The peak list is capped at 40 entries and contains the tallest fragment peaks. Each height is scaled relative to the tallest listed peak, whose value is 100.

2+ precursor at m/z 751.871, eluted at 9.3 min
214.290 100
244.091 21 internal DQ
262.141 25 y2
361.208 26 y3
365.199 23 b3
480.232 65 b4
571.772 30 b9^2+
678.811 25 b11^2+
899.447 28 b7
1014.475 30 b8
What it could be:
1. RHADQYKDQVDK: firm, 99%
PTMs: none; Theoretical neutral mass: 1501.7274 Da; Cleavages seen: 7 of 11; Protein's organism: Dreissena polymorpha; Order taken from the database: R1-A3, Q5-K7

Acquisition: Sample organism: Dreissena polymorpha. The digestion used trypsin. The instrument in this experiment was Q Exactive.